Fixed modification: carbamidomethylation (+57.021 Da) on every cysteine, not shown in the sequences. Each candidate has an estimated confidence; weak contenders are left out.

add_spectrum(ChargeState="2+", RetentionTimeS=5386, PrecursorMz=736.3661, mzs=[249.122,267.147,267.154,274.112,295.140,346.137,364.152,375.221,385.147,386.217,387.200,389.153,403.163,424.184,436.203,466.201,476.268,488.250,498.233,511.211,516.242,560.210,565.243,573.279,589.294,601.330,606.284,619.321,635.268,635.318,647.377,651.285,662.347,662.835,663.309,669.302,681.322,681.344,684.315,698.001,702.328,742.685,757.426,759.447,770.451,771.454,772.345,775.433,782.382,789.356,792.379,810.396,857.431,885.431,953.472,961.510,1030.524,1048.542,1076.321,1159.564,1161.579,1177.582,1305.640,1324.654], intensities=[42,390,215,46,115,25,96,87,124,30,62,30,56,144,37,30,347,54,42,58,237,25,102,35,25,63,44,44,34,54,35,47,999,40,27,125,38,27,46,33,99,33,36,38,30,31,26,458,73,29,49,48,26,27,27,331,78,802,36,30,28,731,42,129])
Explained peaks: {"375.221": "y3 +DIK", "476.268": "y4 +T", "662.347": "y5 +W", "775.433": "y6 +L", "961.510": "y7 +W", "1048.542": "y8 +S", "1177.582": "y9 +E", "589.294": "y9 2+", "1324.654": "y10 +F", "662.835": "y10 2+", "295.140": "b2 +FF", "424.184": "b3 +E", "511.211": "b4 +S", "757.426": "y6-H2O", "1030.524": "y8-H2O", "1159.564": "y9-H2O", "267.147": "a2", "387.200": "int SWL", "516.242": "int ESWL", "573.279": "int SWLW"}
Matches:
#1 FFESWLWTDIK - 99%
Elemental formula: C74H98N14O18
Share of listed intensity explained: 70%
Backbone bonds with an ion: 8 of 10

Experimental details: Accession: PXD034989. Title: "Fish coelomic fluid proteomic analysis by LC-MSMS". The digesting enzyme was trypsin. The mass spectrometer used for acquisition was timsTOF Pro.